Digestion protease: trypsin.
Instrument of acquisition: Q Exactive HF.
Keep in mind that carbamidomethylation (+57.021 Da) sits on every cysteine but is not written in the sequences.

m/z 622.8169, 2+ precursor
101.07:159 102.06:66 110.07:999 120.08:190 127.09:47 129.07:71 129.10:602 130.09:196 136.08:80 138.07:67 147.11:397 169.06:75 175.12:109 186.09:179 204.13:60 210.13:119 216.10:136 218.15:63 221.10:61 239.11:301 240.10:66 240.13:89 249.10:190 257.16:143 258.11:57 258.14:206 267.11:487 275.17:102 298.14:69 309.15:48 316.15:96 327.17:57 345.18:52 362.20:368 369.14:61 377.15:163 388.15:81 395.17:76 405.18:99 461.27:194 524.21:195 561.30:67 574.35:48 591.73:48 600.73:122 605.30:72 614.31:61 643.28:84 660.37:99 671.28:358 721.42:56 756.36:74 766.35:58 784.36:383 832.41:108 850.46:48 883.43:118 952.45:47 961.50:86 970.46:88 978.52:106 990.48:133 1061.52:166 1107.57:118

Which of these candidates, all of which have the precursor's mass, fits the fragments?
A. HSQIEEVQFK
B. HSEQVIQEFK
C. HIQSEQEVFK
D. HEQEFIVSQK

D fits best.

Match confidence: near certain
Matched peaks:
mz,ion
101.07,Imm-Q
102.06,Imm-E
110.07,Imm-H
120.08,Imm-F
129.10,y1-H2O
130.09,y1-NH3
147.11,y1
216.10,internal SQ
239.11,a2
240.10,internal EQ-H2O
249.10,b2-H2O
257.16,y2-H2O
258.11,internal EQ
258.14,y2-NH3
267.11,b2
275.17,y2
345.18,y3-NH3
362.20,y3
377.15,b3-H2O
395.17,b3
405.18,internal QEF
461.27,y4
524.21,b4
574.35,y5
614.31,prec-NH3²⁺
643.28,a5
671.28,b5
721.42,y6
756.36,a6
766.35,b6-H2O
784.36,b6
850.46,y7
883.43,b7
952.45,b8-H2O
961.50,y8-NH3
970.46,b8
978.52,y8
1107.57,y9